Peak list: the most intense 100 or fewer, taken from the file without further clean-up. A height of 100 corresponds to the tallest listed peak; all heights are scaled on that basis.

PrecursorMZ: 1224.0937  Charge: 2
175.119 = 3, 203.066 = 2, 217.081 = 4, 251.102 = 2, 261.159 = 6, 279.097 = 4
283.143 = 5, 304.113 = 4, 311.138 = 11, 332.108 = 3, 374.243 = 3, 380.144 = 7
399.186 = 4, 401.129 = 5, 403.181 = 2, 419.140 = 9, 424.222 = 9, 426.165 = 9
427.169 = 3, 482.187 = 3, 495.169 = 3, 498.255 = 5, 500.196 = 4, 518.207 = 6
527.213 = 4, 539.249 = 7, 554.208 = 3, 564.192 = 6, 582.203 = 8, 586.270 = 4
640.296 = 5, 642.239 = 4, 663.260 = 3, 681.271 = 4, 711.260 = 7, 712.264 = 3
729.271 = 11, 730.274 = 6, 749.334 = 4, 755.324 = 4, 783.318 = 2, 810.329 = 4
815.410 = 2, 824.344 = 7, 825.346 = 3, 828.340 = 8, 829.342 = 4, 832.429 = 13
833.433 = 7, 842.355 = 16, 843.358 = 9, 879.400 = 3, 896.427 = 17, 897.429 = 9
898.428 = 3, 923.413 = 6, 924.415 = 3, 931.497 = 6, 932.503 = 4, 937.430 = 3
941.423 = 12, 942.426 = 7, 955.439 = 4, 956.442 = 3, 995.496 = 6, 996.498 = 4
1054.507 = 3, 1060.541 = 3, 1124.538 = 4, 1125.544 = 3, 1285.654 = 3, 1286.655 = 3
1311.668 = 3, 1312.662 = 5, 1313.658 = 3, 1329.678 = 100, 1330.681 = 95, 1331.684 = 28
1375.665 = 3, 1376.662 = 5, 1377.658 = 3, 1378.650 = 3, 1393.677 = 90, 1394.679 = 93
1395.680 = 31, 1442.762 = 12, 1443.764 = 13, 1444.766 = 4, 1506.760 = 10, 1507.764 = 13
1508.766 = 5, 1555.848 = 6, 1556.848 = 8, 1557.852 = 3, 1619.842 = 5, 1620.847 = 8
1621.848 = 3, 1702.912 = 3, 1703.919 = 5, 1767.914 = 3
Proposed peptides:
#1 VSDTDYFLIPTAEVPVTNM(ox)YR, 99%
Modified residues: oxidation on M19
Theoretical neutral mass: 2446.1726 Da
Error: +0.1 ppm
Protein's organism: Acetivibrio thermocellus
Observed mass: 2446.173 Da
Order taken from the database: V1-T4, P10-A12, P15-Y20
Ion assignments: [(1329.678, "y12-CH4SO"), (1330.681, "y12-CH4SO iso1"), (1394.679, "y12 iso1"), (1393.677, "y12"), (1395.680, "y12 iso2"), (1331.684, "y12-CH4SO iso2"), (896.427, "y7"), (832.429, "y7-CH4SO"), (1443.764, "y13-CH4SO iso1"), (1507.764, "y13 iso1"), (1442.762, "y13-CH4SO"), (941.423, "b8"), (1506.760, "y13"), (426.165, "internal-DYF"), (424.222, "internal-YFL"), (897.429, "y7 iso1"), (419.140, "internal-SDTD"), (828.340, "b7"), (1556.848, "y14-CH4SO iso1"), (1620.847, "y14 iso1"), (380.144, "internal-TDY"), (942.426, "b8 iso1"), (539.249, "internal-DYFL"), (833.433, "y7-CH4SO iso1"), (931.497, "y8-CH4SO"), (1555.848, "y14-CH4SO"), (518.207, "b5"), (923.413, "b8-H2O"), (995.496, "y8"), (640.296, "y11-NH3++"), (1508.766, "y13 iso2"), (1703.919, "y15-CH4SO iso1"), (498.255, "internal-PTAEV"), (1619.842, "y14"), (681.271, "b6"), (810.329, "b7-H2O"), (527.213, "internal-TDYF"), (500.196, "b5-H2O"), (399.186, "internal-PTAE"), (829.342, "b7 iso1"), (932.503, "y8-CH4SO iso1"), (1444.766, "y13-CH4SO iso2"), (304.113, "internal-SDT"), (1124.538, "y9"), (996.498, "y8 iso1"), (924.415, "b8-H2O iso1"), (374.243, "internal-FLI"), (1054.507, "b9"), (332.108, "internal-DTD"), (1060.541, "y9-CH4SO"), (1621.848, "y14 iso2"), (663.260, "b6-H2O"), (1557.852, "y14-CH4SO iso2"), (1702.912, "y15-CH4SO"), (1375.665, "y12-H2O"), (1125.544, "y9 iso1"), (879.400, "y7-NH3"), (898.428, "y7 iso2"), (495.169, "internal-DTDY"), (427.169, "internal-DYF iso1"), (175.119, "y1"), (403.181, "b4")]

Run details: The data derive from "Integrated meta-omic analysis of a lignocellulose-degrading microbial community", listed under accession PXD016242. Experimental condition: organism: SEM1b microbial consortium (Ruminiclostridium thermocellum, Coprothermobacter proteolyticus, Methanothermobacter thermautotrophicus and others); material: cells from culture; medium: spruce cellulose medium; time: 18 h. The digestion used trypsin. The instrument in this experiment was Q Exactive; ions were fragmented by HCD.